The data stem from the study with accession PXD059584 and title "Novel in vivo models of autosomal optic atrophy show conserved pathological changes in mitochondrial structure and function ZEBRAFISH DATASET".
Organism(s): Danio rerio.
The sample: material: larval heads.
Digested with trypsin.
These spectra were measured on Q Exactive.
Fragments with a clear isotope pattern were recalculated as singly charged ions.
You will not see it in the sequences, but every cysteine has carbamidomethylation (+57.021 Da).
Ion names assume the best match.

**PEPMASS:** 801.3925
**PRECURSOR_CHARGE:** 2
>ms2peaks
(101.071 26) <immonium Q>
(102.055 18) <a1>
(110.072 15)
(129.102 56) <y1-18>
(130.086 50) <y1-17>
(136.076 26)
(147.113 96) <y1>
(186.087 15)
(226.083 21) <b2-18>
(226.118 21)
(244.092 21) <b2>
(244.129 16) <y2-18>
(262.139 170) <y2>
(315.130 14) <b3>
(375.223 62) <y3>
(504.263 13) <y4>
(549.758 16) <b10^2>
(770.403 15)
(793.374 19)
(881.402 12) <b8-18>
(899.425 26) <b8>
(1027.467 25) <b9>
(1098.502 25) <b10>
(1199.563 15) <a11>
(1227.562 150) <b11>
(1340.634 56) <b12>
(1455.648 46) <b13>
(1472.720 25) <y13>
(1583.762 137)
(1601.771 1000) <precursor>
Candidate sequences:
* ENAIDRAEQAEIDK (almost certain)
Modifications: none
Calculated mass: 1600.7693 Da
Precursor error: +0.7 ppm
Share of listed intensity explained: 89%
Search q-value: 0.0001
Source protein: Tropomyosin 2 (beta) (tpm2, A0A0R4IM99)
Taxon: Danio rerio